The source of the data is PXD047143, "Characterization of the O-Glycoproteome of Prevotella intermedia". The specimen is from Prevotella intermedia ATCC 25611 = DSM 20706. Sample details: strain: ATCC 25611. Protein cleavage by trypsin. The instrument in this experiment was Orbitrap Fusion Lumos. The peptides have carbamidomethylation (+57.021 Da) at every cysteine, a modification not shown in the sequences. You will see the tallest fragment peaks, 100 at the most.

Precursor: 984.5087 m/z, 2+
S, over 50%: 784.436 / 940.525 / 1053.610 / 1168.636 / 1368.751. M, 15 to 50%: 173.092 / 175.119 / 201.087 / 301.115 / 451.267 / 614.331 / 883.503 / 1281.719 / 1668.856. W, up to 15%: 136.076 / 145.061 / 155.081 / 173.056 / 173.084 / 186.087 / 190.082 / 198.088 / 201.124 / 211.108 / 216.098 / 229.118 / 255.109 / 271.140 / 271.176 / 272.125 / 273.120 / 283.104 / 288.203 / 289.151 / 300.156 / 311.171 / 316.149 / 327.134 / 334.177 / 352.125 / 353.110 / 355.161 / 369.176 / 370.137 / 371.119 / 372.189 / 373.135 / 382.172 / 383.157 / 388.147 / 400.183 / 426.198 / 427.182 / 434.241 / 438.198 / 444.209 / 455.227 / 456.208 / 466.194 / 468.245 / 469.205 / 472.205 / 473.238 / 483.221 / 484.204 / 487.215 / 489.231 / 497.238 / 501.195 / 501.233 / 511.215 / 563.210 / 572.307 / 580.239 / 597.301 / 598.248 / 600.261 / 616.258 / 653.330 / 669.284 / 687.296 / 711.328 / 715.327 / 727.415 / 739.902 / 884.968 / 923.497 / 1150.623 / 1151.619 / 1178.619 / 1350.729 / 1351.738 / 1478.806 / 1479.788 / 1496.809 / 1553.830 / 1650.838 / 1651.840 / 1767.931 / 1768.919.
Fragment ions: 136.076 is imm Y | 145.061 is int(N[Deamidated]G-CO) | 173.056 is int(N[Deamidated]G) | 173.092 is a2 | 175.119 is y1 | 186.087 is int(GQ) | 198.088 is int(QS-H2O) | 201.087 is b2 | 201.124 is int(SI) | 211.108 is int(EV-H2O) | 216.098 is int(QS) | 229.118 is int(EV) | 255.109 is int(GQS-H2O) | 271.176 is y2-NH3 | 272.125 is int(VN[Deamidated]G) | 273.120 is int(GQS) | 288.203 is y2 | 300.156 is b3 | 301.115 is int(N[Deamidated]GQ) | 316.149 is int(SID) | 327.134 is int(YY) | 334.177 is int(GLY) | 388.147 is int(N[Deamidated]GQS) | 400.183 is int(VN[Deamidated]GQ) | 434.241 is y3-NH3 | 444.209 is a5 | 451.267 is y3 | 472.205 is b5 | 497.238 is int(GLYY) | 597.301 is y4-NH3 | 600.261 is b6 | 614.331 is y4 | 669.284 is b7-H2O | 687.296 is b7 | 727.415 is y5 | 739.902 is y13-H2O^2 | 784.436 is y6 | 883.503 is y7 | 923.497 is y8-NH3 | 940.525 is y8 | 1053.610 is y9 | 1150.623 is y10-H2O | 1151.619 is y10-NH3 | 1168.636 is y10 | 1281.719 is y11 | 1351.738 is y12-NH3 | 1368.751 is y12 | 1478.806 is y13-H2O | 1479.788 is y13-NH3 | 1496.809 is y13 | 1553.830 is y14 | 1650.838 is y15-H2O | 1651.840 is y15-NH3 | 1668.856 is y15 | 1767.931 is y16
Assignment: AEVN[Deamidated]GQSIDLGVGLYYIR [99%]
PTMs: deamidation on N4; Elemental formula: C88H138N22O29; Theoretical neutral mass: 1967.0000 Da; Backbone bonds with an ion: 16 of 17; Precursor neutral mass: 1967.003 Da; Residues whose order the peaks leave open: A1-E2